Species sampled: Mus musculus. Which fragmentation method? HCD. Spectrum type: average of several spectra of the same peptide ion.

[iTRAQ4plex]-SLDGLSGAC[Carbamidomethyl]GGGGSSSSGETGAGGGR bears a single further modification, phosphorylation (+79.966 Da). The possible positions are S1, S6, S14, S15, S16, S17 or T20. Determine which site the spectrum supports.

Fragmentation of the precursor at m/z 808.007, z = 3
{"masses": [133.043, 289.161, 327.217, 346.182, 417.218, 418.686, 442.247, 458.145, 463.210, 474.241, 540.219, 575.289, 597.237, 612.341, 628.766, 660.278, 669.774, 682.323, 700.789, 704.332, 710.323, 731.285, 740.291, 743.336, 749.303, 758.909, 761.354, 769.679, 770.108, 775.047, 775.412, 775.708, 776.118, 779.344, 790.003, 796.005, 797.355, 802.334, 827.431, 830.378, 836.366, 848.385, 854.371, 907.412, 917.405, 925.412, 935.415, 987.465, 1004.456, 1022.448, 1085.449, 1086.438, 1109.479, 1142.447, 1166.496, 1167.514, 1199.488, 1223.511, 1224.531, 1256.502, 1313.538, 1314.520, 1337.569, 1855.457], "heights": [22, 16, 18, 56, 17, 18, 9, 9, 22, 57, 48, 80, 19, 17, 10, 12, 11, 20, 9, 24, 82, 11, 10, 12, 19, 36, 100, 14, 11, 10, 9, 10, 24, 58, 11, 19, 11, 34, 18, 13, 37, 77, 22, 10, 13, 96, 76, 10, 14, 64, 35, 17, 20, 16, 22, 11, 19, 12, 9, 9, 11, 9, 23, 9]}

Modification site S1, peptide [iTRAQ4plex]-S[Phospho]LDGLSGAC[Carbamidomethyl]GGGGSSSSGETGAGGGR. When tested against b3 at 540.219, b4 at 597.237 and b5 at 710.323, the placement at S1 holds and the placement at S6 does not. Localization to S1 is in line with b3 at 540.219, b5 at 710.323 and b8 at 925.412; localization to S14 is not. Localization to S1 is in line with b5 at 710.323, b8 at 925.412 and y12 at 1022.448; localization to S15 is not.

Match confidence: 0.99
Fragment annotation:
289.16 y3
346.18 y4
417.22 y5
474.24 y6
575.29 y7
704.33 y8
761.35 y9
848.39 y10
935.42 y11
1022.45 y12
1109.48 y13
1166.50 y14
1223.51 y15
1337.57 y17
749.30 y18++
540.22 b3
597.24 b4
710.32 b5
797.36 b6
854.37 b7
925.41 b8
1085.45 b9
1199.49 b11
1256.50 b12
1313.54 b13
743.34 y9-H2O
830.38 y10-H2O
917.41 y11-H2O
660.28 y17-H2O++
740.29 y18-H2O++
327.22 b2-H3PO4
442.25 b3-H3PO4
612.34 b5-H3PO4
779.34 b6-H2O
836.37 b7-H2O
827.43 b8-H3PO4
907.41 b8-H2O
987.47 b9-H3PO4
682.32 a5
802.33 precursor-NH3+++
133.04 imm C(cam)
1086.44 b9 iso1
1167.51 y14 iso1
1224.53 y15 iso1
1314.52 b13 iso1